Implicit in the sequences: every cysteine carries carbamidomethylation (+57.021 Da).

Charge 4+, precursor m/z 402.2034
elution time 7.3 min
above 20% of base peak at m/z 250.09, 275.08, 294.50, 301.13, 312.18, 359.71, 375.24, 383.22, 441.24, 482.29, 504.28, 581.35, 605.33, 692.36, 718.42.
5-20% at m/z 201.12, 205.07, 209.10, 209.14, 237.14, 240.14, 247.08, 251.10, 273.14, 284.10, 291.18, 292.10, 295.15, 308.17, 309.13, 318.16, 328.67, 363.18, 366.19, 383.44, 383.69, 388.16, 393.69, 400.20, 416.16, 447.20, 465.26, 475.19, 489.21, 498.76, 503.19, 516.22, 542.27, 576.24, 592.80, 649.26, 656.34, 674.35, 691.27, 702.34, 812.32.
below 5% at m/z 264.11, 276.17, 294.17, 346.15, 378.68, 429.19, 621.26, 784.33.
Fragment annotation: 482.29 y4; 581.35 y5; 383.22 y3; 359.71 y6++; 294.50 y7+++; 312.18 y2; 301.13 int YH; 718.42 y6; 441.24 y7++; 240.14 y6+++; 542.27 y9++; 209.14 int HV-CO; 592.80 y10++; 237.14 int HV; 400.20 int YHV; 498.76 y8++; 292.10 b3-NH3; 416.16 int DYH; 309.13 b3; 295.15 y2-NH3; 273.14 int YH-CO; 308.17 int GHL; 366.19 y3-NH3; 503.19 int SDYH; 465.26 y4-NH3; 291.18 y5++; 209.10 int AH; 294.17 y2-H2O
Proposed sequence: NGHLTSDYHVVAHR [99%]
Modified residues: none
Theoretical neutral mass: 1604.7808 Da
Precursor error: +2.3 ppm
Bond coverage: 10 of 13
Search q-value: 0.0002
Neutral mass: 1604.784 Da
Order not shown by the fragments: N1-H3, H13-R14

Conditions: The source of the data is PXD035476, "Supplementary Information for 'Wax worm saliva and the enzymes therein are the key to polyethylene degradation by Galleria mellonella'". Species of origin: Galleria mellonella. Conditions of this sample: material: saliva; time: larva; medium: beeswax. Proteins were subjected to digestion with trypsin. Note that the instrument was Q Exactive HF.